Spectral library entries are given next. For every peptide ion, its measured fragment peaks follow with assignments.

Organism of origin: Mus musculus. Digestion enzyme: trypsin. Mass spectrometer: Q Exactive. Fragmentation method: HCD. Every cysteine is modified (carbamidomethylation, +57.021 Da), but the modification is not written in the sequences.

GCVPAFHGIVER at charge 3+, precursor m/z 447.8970
101.071	274	?
110.072	445	H immonium
120.081	331	F immonium
129.102	328	?
130.087	225	?
136.076	145	?
141.102	272	?
143.118	90	?
147.113	381	?
149.024	110	?
159.077	163	?
169.098	416	?
173.129	134	?
175.119	336	y_1
183.150	617	?
185.165	229	?
190.065	229	a_2
199.181	872	?
201.033	332	?
201.124	197	?
205.100	67	?
211.145	497	?
213.160	75	?
218.060	999	b_2
226.119	277	?
227.176	162	?
232.111	94	?
237.124	87	?
244.166	84	?
246.181	131	?
257.140	81	?
263.139	445	?
272.159	111	?
282.182	185	?
291.672	464	?
316.165	110	int(PAF)
355.701	305	y_6²⁺
361.027	243	?
403.228	87	y_3
411.716	67	?
415.234	83	int(VPAF)
429.235	202	y_7²⁺
464.755	141	y_8²⁺
485.284	145	?
513.281	999	y_9²⁺
516.257	115	?
522.266	181	?
550.774	73	?
559.778	381	?
562.811	150	y_10²⁺
573.337	475	y_5
582.337	569	?
621.337	219	?
666.346	272	?
668.340	72	?
683.337	95	?
695.419	96	?
710.396	293	y_6
779.429	95	?
782.439	71	?
857.462	190	y_7
873.378	109	?
928.510	113	y_8
929.500	72	?
Probability correct: 0.99

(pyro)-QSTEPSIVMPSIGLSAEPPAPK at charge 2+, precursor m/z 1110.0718
152.806	17	?
154.965	18	?
154.977	16	?
157.098	28	int(PS-CO)
158.034	16	?
167.081	43	int(PS-H2O)
185.092	81	int(PS)
213.087	21	?
244.165	90	y_2
252.170	25	?
266.149	45	int(PPA)
270.182	63	?
280.166	186	?
282.109	27	b_3-H2O
284.123	19	?
295.682	20	?
298.177	149	y_3-NH3
300.121	26	b_3
328.150	34	int(TEP)
369.251	53	?
381.216	26	?
393.140	55	?
397.245	302	int(PSIV)
411.151	105	b_4-H2O
412.255	36	y_4
429.164	204	b_4
452.290	30	?
468.282	34	int(PSIGL)
500.286	34	?
508.206	28	b_5-H2O
509.310	791	y_5
510.320	120	?
526.214	80	b_5
528.282	133	int(PSIVM)
595.238	236	b_6-H2O
613.242	117	b_6
632.357	42	y_13²⁺
638.350	33	y_6
680.327	30	?
690.307	45	?
697.874	27	y_14²⁺
698.356	41	?
708.320	366	b_7-H2O
726.330	138	b_7
755.396	66	?
796.417	52	y_8
807.379	40	b_8-H2O
825.399	259	b_8
872.394	28	?
886.433	54	?
895.982	70	y_18²⁺
966.533	147	y_10
967.523	49	?
1166.661	44	y_12
1167.629	39	?
1263.696	999	y_13
1263.918	18	?
1394.740	480	y_14
1408.996	37	?
1493.811	403	y_15
1495.832	68	?
1606.876	55	y_16
1690.779	33	?
1790.964	48	y_18
Probability correct: 0.99